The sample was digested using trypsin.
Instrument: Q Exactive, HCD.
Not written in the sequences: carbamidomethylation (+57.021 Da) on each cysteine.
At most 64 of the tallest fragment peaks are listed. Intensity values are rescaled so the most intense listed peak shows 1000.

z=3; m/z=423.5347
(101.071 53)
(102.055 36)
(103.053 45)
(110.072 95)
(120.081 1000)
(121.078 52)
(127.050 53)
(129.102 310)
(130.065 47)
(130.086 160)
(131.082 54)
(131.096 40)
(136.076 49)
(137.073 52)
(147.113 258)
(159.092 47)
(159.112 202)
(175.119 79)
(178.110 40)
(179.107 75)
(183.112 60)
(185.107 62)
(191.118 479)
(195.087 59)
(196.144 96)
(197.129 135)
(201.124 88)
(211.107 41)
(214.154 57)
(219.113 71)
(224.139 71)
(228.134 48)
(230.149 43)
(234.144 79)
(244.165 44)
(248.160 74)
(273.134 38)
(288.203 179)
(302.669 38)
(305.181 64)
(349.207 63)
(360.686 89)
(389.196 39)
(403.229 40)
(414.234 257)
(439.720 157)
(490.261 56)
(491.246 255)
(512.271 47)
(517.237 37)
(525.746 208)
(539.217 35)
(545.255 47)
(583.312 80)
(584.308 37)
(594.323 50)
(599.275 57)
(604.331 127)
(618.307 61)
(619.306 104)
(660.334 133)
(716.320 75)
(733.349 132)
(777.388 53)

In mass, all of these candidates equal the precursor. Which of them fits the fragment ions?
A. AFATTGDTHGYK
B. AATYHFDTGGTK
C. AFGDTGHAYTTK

Answer C: AFGDTGHAYTTK. Per candidate, the matched b and y ions number 4 for A, 4 for B and 12 for C.

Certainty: 99%
What each peak is: 110.072: H immonium | 120.081: F immonium | 129.102: y1-H2O | 130.086: y1-NH3 | 136.076: Y immonium | 147.113: y1 | 191.118: a2 | 195.087: int. GH | 219.113: b2 | 230.149: y2-H2O | 248.160: y2 | 349.207: y3 | 360.686: y6^2+ | 389.196: y7^2+ | 439.720: y8^2+ | 512.271: y4 | 517.237: y10-NH3^2+ | 525.746: y10^2+ | 583.312: y5 | 599.275: y11^2+ | 777.388: y7